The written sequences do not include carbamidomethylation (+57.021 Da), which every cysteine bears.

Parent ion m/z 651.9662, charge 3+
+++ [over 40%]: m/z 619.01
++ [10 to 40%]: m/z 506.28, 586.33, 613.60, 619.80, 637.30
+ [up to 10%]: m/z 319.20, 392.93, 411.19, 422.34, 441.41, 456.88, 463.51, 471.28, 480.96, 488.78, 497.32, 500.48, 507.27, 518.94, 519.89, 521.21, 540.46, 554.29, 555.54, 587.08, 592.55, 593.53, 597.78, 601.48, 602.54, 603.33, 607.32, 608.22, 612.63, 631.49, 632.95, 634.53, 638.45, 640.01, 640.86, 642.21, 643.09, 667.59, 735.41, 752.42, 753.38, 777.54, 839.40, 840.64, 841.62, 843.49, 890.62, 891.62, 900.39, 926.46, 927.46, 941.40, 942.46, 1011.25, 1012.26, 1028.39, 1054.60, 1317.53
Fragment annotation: 637.30: y5 | 319.20: y5++ | 752.42: y6 +D | 839.40: y7 +S | 926.46: y8 +S | 601.48: y10++ +FQ | 753.38: b6 | 1317.53: b11 | 841.62: b15-H3PO4++ | 619.01: parent-H3PO4+++ | 638.45: y5 iso1 | 927.46: y8 iso1
Possible peptides:
1. RQS(ph)SLTFQSSDPEHVR [50%]
2. RQSS(ph)LTFQSSDPEHVR [45%]
Protein: Cordon-bleu protein-like 1 (Cobll1, Q3UMF0)
Residues: 1212-1227
Species: Mus musculus
Precursor neutral mass: 1952.877 Da

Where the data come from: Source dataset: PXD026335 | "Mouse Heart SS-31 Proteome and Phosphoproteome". Sample species: Mus musculus. Sample conditions: material: heart; extract: phosphopeptide enrichment (Fe-IMAC); method: LTQ Orbitrap Velos, CID ion trap MS/MS. The sample was digested using trypsin. Fragmentation technique: CID. The fragment scans are low resolution (about ±0.5 m/z).